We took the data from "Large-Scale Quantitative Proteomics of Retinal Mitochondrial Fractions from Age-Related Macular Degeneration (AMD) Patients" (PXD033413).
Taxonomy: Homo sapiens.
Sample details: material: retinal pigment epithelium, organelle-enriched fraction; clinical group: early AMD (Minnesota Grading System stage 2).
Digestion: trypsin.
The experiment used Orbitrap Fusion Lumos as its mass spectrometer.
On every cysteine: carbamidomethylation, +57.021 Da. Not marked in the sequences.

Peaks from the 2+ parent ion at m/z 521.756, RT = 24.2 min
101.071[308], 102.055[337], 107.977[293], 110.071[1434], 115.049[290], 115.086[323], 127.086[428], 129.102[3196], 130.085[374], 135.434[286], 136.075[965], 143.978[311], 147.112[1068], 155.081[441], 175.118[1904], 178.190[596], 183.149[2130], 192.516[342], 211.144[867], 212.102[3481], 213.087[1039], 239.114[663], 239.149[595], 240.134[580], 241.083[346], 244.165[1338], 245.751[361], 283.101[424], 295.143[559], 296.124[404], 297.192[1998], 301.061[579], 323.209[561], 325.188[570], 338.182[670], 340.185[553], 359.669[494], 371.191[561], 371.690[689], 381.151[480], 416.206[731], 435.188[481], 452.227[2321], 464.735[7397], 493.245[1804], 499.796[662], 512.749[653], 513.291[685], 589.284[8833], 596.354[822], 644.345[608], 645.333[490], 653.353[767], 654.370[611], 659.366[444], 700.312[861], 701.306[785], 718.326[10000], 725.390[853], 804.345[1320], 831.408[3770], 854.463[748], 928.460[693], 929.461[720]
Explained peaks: 102.055 = E immonium, 110.071 = H immonium, 115.049 = b2, 127.086 = internal GP-CO, 136.075 = Y immonium, 155.081 = internal GP, 175.118 = y1, 183.149 = internal PL-CO, 211.144 = internal PL, 212.102 = b3, 295.143 = y4^2, 297.192 = a4, 325.188 = b4, 338.182 = y2, 340.185 = internal PLE, 359.669 = y5^2, 381.151 = internal EHN, 416.206 = y6^2, 452.227 = y3, 464.735 = y7^2, 493.245 = y8^2, 512.749 = prec-H2O^2, 589.284 = y4, 700.312 = y5-H2O, 701.306 = y5-NH3, 718.326 = y5, 831.408 = y6, 928.460 = y7, 929.461 = y7 iso1
Proposed peptide: GGPLEHNYR
Posterior probability: 0.99
Other possibilities: -
Modifications: none
Formula: C45H67N15O14
Calculated monoisotopic mass: 1041.4992 Da
Bonds covered: 8 of 8
From protein: Carbonic anhydrase 5B, mitochondrial (CA5B, Q9Y2D0)
Position in protein: 117-125
Taxon: Homo sapiens
Residues whose order the peaks leave open: none